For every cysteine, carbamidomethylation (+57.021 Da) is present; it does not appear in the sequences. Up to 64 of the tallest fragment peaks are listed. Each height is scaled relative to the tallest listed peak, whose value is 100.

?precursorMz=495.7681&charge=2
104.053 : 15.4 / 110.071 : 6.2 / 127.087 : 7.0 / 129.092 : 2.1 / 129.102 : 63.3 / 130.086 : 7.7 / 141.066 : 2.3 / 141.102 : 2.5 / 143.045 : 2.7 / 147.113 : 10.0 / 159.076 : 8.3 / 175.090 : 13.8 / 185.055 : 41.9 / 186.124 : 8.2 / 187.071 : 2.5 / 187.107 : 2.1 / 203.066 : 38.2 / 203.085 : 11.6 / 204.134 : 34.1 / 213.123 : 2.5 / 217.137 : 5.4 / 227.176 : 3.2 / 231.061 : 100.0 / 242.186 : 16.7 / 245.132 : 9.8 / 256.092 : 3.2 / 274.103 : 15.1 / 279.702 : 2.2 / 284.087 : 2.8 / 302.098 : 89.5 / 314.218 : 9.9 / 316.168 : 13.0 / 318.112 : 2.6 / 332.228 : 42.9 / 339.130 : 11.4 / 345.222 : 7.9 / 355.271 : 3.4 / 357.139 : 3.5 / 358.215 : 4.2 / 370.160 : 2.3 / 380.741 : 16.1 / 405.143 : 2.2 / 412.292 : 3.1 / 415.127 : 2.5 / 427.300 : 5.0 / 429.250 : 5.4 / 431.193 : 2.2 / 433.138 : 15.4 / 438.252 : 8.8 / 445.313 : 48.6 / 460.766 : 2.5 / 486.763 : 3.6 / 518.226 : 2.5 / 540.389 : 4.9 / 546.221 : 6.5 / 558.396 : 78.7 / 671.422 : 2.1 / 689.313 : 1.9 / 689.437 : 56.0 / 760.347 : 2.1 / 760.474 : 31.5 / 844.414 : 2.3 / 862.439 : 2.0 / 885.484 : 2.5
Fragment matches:
m/z 147.113: y1
m/z 204.134: y2
m/z 332.228: y3
m/z 445.313: y4
m/z 558.396: y5
m/z 279.702: y5++
m/z 689.437: y6
m/z 345.222: y6++
m/z 760.474: y7
m/z 380.741: y7++
m/z 438.252: y8++
m/z 231.061: b2
m/z 302.098: b3
m/z 433.138: b4
m/z 546.221: b5
m/z 844.414: b8
m/z 129.102: y1-H2O
m/z 130.086: y1-NH3
m/z 186.124: y2-H2O
m/z 187.107: y2-NH3
m/z 314.218: y3-H2O
m/z 427.300: y4-H2O
m/z 429.250: y8-H2O++
m/z 284.087: b3-H2O
m/z 415.127: b4-H2O
m/z 203.066: a2
m/z 274.103: a3
m/z 405.143: a4
m/z 518.226: a5
m/z 486.763: prec-H2O++
m/z 159.076: int DA-CO
m/z 175.090: int AM-CO
m/z 187.071: int DA
m/z 203.085: int AM
m/z 217.137: int ML-CO
m/z 227.176: int LL
m/z 242.186: int LK
m/z 245.132: int ML
m/z 316.168: int AML
m/z 318.112: int DAM
m/z 355.271: int LLK
m/z 358.215: int MLL
m/z 412.292: int LLKG
m/z 431.193: int DAML
m/z 104.053: Imm-M
Rank 1: DDAMLLKGK, probability 0.99
PTMs: none
Chemical formula: C42H75N11O14S
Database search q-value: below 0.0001
Organism: Homo sapiens
Precursor neutral mass: 989.522 Da
Residues the ladder does not order: none

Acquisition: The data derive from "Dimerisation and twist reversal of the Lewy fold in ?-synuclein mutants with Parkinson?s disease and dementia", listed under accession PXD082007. This one is from Homo sapiens. Sample conditions: material: brain; extract: sarkosyl-insoluble fraction; clinical group: Parkinson's disease; method: label-free LC-MS/MS, Q Exactive Plus. Protein digestion was performed with trypsin. Fragmentation type: HCD.